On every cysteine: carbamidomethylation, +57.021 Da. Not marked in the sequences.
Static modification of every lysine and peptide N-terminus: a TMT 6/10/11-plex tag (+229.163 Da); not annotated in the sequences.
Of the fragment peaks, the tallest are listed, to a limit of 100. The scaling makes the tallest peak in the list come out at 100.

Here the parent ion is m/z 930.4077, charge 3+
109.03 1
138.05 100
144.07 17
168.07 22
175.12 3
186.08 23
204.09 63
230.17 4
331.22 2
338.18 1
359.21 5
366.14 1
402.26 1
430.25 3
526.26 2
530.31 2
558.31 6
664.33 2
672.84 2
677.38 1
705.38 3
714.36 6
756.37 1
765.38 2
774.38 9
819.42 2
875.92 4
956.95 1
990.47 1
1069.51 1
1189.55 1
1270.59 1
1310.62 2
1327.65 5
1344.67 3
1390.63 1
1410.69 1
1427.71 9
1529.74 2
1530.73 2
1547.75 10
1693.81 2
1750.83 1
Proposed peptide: EAQFN[+1444.5339]STYR - very likely, 90%
Formula: C112[13C]4H182N19[15N]O58
Share of listed intensity explained: 89%
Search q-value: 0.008
Measured neutral mass: 2788.201 Da
Fragment annotation: ox HexNAc fragment (138.05), ox HexNAc fragment (144.07), ox HexNAc-2H2O (168.07), y1 (175.12), ox HexNAc-H2O (186.08), ox HexNAc (204.09), whole tag (230.17), a1 (331.22), y2 (338.18), b1 (359.21), ox HexHexNAc (366.14), a2 (402.26), b2 (430.25), y4 (526.26), a3 (530.31), b3 (558.31), Y0²⁺ (672.84), a4 (677.38), b4 (705.38), Y1²⁺ (774.38), b5 (819.42), Y2²⁺ (875.92), Y3²⁺ (956.95), b7-NH3 (990.47), Y0 (1344.67), Y1 (1547.75), Y1+Fuc (1693.81), Y2 (1750.83)

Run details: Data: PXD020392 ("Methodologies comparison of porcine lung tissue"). In terms of species, the sample is from Sus scrofa domesticus. The sample: material: lung tissue; tmt mix: control and hydrogen sulfide inhalation lung samples; fraction: fraction 4. The sample was digested using trypsin. Precursors were fragmented using HCD; instrument: Orbitrap Fusion Lumos.